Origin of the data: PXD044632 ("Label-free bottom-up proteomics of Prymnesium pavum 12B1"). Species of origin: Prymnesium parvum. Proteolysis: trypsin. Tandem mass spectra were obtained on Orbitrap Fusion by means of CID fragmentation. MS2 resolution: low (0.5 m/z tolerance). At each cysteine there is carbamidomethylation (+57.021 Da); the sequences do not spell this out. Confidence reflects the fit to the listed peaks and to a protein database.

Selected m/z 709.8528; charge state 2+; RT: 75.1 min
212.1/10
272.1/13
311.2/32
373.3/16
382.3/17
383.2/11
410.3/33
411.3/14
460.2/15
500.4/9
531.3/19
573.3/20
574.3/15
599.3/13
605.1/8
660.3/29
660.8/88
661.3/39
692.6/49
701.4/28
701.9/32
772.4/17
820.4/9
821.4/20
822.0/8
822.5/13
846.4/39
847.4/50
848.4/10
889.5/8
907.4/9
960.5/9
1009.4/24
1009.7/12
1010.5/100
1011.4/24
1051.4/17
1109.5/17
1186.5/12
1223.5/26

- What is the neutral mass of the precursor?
  A neutral mass of 1417.691 Da follows from (m/z − 1.00728) × 2.

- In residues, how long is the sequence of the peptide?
  12 residues.

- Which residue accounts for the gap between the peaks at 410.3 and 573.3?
  That is a gap of 163.0, so it matches tyrosine (Y) (residue mass 163.1).

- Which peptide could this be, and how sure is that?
  VPNVYWEASTPR, confident

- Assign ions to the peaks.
  y2+ at 272.1 | y3+ at 373.3 | y4+ at 460.2 | y5+ at 531.3 | y6+ at 660.3 | y7+ at 846.4 | y8+ at 1009.4 | y11++ at 660.8 | b3+ at 311.2 | b4+ at 410.3 | b5+ at 573.3 | a4+ at 382.3

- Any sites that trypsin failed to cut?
  Zero.

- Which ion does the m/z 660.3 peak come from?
  Assignment for m/z 660.3: y6+, i.e. the last 6 residues (EASTPR), charge 1+.

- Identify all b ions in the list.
  b3, b4 and b5.

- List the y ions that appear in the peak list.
  y2, y3, y4, y5, y6, y7, y8 and y11.